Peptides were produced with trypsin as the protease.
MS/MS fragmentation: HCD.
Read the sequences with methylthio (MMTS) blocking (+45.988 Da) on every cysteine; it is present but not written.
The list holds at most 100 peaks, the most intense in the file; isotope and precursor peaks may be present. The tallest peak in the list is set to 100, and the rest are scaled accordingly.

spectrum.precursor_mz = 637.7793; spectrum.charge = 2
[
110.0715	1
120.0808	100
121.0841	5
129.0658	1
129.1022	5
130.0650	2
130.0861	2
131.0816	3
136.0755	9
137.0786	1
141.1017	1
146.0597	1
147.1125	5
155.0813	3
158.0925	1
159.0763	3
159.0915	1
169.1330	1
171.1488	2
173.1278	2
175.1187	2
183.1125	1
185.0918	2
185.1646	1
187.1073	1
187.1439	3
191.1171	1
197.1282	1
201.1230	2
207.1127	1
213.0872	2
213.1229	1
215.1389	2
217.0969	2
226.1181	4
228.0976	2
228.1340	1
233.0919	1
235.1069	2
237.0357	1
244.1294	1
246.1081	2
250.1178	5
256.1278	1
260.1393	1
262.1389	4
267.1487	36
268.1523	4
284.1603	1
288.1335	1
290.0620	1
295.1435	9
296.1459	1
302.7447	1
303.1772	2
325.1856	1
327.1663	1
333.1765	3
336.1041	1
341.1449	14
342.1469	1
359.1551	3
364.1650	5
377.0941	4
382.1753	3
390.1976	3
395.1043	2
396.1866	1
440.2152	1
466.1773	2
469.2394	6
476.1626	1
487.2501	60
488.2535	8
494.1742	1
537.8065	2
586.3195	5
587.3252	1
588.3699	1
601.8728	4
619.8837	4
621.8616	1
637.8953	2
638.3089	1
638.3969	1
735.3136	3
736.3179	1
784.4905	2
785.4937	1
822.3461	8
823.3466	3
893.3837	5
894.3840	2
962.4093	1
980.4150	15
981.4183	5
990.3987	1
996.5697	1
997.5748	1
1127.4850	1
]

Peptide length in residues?
A total of 12 residues.

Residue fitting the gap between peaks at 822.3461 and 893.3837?
Gap 71.0376: alanine (A), residue mass 71.0371.

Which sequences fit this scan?
FFSASCVPGADK, confident

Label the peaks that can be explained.
120.0808: F immonium | 487.2501: y(5) | 267.1487: a(2) | 980.4150: y(10) | 341.1449: PGAD internal | 295.1435: b(2) | 488.2535: y(5) isotope | 822.3461: y(8) | 469.2394: y(5)-H2O | 129.1022: y(1)-H2O | 893.3837: y(9) | 586.3195: y(6) | 364.1650: b(3)-H2O | 121.0841: F immonium isotope | 147.1125: y(1) | 981.4183: y(10) isotope | 226.1181: PGA internal | 262.1389: y(2) | 268.1523: a(2) isotope | 382.1753: b(3) | 159.0763: SA internal | 359.1551: y(7)-H2O++ | 735.3136: y(7) | 390.1976: y(4) | 155.0813: PG internal | 333.1765: y(3) | 131.0816: SA-CO internal | 823.3466: y(8) isotope | 130.0861: y(1)-NH3 | 235.1069: FS internal | 894.3840: y(9) isotope | 217.0969: FS-H2O internal | 246.1081: SAS internal | 395.1043: SASC internal | 228.0976: SAS-H2O internal | 1127.4850: y(11) | 207.1127: FS-CO internal | 197.1282: VP internal | 962.4093: y(10)-H2O | 342.1469: PGAD internal isotope | 237.0357: SC internal | 587.3252: y(6) isotope | 244.1294: y(2)-H2O | 336.1041: SCV internal | 169.1330: VP-CO internal | 736.3179: y(7) isotope | 129.0658: GA internal | 296.1459: b(2) isotope | 325.1856: VPGA internal

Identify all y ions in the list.
y1, y2, y3, y4, y5, y6, y7, y8, y9, y10 and y11.

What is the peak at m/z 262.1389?
The signal at m/z 262.1389 is annotated y(2): the last 2 residues (DK), charge 1+.

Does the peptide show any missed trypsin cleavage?
No, none.